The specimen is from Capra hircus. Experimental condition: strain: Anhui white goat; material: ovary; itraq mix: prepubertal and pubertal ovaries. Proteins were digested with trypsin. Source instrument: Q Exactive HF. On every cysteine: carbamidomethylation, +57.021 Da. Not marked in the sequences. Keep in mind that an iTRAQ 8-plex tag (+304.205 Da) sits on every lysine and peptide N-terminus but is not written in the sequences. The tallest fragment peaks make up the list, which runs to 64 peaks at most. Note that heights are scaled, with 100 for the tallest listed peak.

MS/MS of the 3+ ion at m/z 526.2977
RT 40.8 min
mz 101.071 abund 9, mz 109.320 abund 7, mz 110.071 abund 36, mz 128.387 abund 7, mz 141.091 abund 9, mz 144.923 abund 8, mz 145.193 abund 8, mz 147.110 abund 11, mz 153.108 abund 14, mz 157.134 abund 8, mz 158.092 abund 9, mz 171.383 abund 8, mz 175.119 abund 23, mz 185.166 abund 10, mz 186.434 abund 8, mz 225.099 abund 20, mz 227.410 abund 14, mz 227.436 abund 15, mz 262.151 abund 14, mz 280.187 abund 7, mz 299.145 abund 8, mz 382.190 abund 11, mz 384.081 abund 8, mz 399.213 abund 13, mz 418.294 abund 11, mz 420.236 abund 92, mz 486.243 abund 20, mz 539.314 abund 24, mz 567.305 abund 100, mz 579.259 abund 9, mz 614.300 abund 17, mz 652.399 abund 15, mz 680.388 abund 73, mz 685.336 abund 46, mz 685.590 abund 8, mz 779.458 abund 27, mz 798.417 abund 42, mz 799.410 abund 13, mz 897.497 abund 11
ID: DFLVLAQSHSR (secure)
Elemental formula: C63[13C]7H113N20[15N]O20
Theoretical neutral mass: 1575.8676 Da
Bond coverage: 10 of 10
Fragment assignments: 101.07 [immonium Q] | 110.07 [immonium H] | 158.09 [y1-NH3+] | 175.12 [y1+] | 225.10 [int(SH)] | 262.15 [y2+] | 299.15 [y5-NH3++] | 382.19 [y3-NH3+] | 399.21 [y3+] | 420.24 [b1+] | 486.24 [y4+] | 539.31 [a2+] | 567.31 [b2+] | 614.30 [y5+] | 652.40 [a3+] | 680.39 [b3+] | 685.34 [y6+] | 779.46 [b4+] | 798.42 [y7+] | 897.50 [y8+]